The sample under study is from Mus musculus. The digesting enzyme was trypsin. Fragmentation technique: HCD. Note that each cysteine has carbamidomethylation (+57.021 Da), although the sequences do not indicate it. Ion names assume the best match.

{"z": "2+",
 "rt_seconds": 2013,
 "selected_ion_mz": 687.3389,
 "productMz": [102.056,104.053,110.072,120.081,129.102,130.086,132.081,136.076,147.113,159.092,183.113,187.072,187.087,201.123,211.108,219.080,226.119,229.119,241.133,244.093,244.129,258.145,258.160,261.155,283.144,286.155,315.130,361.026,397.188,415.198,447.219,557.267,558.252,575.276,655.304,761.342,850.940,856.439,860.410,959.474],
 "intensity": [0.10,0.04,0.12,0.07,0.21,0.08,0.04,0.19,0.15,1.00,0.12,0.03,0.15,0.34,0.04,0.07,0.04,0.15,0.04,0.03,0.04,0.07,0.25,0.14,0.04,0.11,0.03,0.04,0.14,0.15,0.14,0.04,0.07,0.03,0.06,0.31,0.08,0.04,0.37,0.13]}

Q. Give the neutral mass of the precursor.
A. It is 1372.663 Da, since (m/z − 1.00728) × 2 gives that value.

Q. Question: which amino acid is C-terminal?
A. Lysine, written K.

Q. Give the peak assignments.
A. y1 +K (147.113), y2 +N (261.155), y4 +GE (447.219), y5 +Q (575.276), y7 +GE (761.342), y8 +V (860.410), y9 +V (959.474), b2 +EV (229.119), b3 +W (415.198), y1-H2O (129.102), y1-NH3 (130.086), y2-NH3 (244.129), y5-H2O (557.267), y5-NH3 (558.252), b2-H2O (211.108), b3-H2O (397.188), a1 (102.056), a2 (201.123), GE internal (187.072), EN internal (244.093), VW-CO internal (258.160), VW internal (286.155), GEQ internal (315.130), imm(W) (159.092)

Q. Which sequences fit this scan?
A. EVWVVGEQGENK (0.99)

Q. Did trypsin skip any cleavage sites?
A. Missed sites: 0.

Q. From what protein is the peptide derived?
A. Ubiquitin-conjugating enzyme E2 variant 3 (Uevld, Q3U1V6), residues 342 to 353.

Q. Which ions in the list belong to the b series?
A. b2 and b3.